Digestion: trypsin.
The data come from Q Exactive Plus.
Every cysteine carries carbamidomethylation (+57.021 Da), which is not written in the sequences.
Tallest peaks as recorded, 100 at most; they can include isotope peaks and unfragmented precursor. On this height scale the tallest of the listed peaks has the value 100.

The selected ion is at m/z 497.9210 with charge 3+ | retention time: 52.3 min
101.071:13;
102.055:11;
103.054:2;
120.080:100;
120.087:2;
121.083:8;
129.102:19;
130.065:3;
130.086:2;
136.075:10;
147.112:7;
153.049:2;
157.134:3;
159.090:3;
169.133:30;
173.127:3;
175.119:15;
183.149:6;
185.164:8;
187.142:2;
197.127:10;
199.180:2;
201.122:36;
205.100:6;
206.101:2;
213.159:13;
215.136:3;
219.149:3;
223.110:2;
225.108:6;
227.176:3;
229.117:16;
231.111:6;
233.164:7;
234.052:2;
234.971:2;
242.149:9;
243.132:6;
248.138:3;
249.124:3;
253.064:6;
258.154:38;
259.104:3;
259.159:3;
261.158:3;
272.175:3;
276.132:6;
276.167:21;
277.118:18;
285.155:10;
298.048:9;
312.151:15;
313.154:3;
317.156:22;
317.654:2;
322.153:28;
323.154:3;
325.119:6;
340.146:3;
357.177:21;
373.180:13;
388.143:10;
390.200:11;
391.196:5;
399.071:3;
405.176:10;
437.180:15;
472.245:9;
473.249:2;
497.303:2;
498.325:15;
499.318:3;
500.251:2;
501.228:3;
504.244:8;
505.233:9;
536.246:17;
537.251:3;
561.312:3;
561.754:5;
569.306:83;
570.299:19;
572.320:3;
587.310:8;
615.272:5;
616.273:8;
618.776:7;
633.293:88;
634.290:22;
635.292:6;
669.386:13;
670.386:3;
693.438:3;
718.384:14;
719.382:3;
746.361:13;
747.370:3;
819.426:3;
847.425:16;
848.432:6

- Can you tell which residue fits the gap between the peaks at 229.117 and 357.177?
  The distance between the peaks is 128.060, which fits the residue mass of glutamine (Q), 128.059.

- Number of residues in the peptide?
  It has 12 residues.

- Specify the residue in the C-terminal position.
  The residue is arginine (R).

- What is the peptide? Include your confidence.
  DLQFELIPVDM[+15.9949]R - 0.99

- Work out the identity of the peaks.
  120.080: immonium F
633.293: b5
569.306: y5-CH4SO
258.154: y2-CH4SO
201.122: a2
322.153: y2
317.156: y5++
357.177: b3
536.246: y4
229.117: b2
437.180: y3
175.119: y1
746.361: b6
373.180: y3-CH4SO
101.071: immonium Q
390.200: internal-FEL
102.055: immonium E
405.176: internal-QFE
285.155: y5-CH4SO++
121.083: immonium F iso1
616.273: y5-NH3
504.244: b4
615.272: b5-H2O
537.251: y4 iso1
340.146: b3-NH3
323.154: y2 iso1
259.159: y2-CH4SO iso1
747.370: b6 iso1
317.654: y5++ iso1

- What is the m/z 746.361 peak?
  The peak at m/z 746.361 is b6: the first 6 residues (DLQFEL), charge 1+.

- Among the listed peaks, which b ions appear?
  b2, b3, b4, b5 and b6.

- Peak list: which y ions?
  y1, y2, y3, y4 and y5.